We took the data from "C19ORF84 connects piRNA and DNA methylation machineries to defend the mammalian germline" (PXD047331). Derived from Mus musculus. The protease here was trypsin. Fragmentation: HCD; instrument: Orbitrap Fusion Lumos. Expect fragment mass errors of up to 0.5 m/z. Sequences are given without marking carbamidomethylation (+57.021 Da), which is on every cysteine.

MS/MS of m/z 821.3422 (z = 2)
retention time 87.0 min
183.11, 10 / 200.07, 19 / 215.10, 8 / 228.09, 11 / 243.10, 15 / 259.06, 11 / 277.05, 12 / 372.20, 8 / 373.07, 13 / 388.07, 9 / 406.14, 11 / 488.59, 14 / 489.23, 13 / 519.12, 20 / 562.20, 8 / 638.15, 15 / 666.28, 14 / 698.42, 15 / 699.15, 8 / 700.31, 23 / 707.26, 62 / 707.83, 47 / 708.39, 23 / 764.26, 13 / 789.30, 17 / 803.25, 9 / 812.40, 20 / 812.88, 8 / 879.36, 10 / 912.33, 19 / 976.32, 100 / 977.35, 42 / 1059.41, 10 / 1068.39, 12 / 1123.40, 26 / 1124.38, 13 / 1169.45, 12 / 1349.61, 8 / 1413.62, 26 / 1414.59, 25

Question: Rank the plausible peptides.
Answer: {"LEEM(ox)FPDEM(ox)DTPR": "very high"}

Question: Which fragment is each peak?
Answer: 976.32 -> y8 | 977.35 -> y8 isotope | 1123.40 -> y9 | 700.31 -> y11 2+ | 519.12 -> b4 | 812.40 -> prec-H2O 2+ | 638.15 -> a5 | 243.10 -> b2 | 666.28 -> b5 | 488.59 -> y8 2+ | 764.26 -> y6 | 373.07 -> y3 | 1124.38 -> y9 isotope | 879.36 -> y7 | 562.20 -> y9 2+ | 215.10 -> a2 | 372.20 -> b3